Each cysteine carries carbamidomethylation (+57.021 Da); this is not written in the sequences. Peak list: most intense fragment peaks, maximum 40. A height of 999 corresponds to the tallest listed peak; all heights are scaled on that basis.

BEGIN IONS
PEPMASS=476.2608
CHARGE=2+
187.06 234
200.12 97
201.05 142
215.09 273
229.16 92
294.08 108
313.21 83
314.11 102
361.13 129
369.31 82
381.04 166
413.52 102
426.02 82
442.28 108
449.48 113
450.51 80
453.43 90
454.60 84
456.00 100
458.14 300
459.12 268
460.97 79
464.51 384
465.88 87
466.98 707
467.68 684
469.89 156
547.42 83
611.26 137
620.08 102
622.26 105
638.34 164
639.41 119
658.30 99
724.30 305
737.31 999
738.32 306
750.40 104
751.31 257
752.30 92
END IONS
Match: TIVQTDFK [95%]
Chemical formula: C43H70N10O14
Theoretical neutral mass: 950.5073 Da
Precursor mass error: -0.3 ppm
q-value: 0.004
Source protein: Glutamyl-tRNA(Gln) amidotransferase subunit A, chloroplastic/mitochondrial (GATA, A0A8T2UCS9)
Precursor neutral mass: 950.507 Da
Fragment ions:
737.31  y6
466.98  parent-H2O^2
738.32  y6 13C
215.09  b2
187.06  a2
638.34  y5
442.28  b4
294.08  y2
314.11  b3
658.30  b6
369.31  y6^2

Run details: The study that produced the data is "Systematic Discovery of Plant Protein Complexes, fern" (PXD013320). Source species: Ceratopteris richardii. Conditions of this sample: run type: fraction series; material: frond extract; extract: native extract, size exclusion chromatography. Protease for the digest: trypsin. For these measurements the instrument was Orbitrap Fusion. The fragment scans are low resolution (about ±0.5 m/z).